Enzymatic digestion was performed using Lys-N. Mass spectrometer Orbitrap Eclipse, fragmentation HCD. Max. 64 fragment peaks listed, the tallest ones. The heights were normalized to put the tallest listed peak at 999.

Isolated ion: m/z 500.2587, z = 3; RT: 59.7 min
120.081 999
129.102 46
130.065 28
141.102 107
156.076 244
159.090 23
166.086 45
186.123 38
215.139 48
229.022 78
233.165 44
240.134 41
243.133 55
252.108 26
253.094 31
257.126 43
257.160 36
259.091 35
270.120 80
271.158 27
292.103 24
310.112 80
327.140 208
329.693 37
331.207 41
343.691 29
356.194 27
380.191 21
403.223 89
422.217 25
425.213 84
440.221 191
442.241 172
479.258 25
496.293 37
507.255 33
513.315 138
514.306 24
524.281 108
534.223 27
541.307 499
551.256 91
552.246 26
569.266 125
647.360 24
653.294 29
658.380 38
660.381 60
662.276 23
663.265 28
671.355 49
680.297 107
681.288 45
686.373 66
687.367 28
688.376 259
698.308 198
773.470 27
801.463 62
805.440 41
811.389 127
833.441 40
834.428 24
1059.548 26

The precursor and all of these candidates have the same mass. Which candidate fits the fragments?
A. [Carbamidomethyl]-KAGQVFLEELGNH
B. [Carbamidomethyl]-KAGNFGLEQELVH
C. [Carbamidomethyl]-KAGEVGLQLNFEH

[Carbamidomethyl]-KAGQVFLEELGNH, labeled A.

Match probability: 85%
Not ruled out: K[Carbamidomethyl]AGQVFLEELGNH (5%)
Identified fragments (first sequence): 120.081: b2-H2O 2+, 156.076: y1, 186.123: b1, 215.139: internal-LE-CO, 240.134: b2-NH3, 243.133: internal-LE, 252.108: y2-H2O, 253.094: y2-NH3, 257.126: internal-AGQ, 257.160: b2, 259.091: internal-EE, 270.120: y2, 271.158: b5 2+, 310.112: y3-NH3, 327.140: y3, 356.194: internal-AGQV, 422.217: y4-H2O, 425.213: b4-NH3, 440.221: y4, 442.241: b4, 513.315: a5, 524.281: b5-NH3, 541.307: b5, 551.256: y5-H2O, 569.266: y5, 660.381: a6, 671.355: b6-NH3, 680.297: y6-H2O, 681.288: y6-NH3, 688.376: b6, 698.308: y6, 773.470: a7, 801.463: b7, 811.389: y7, 1059.548: b9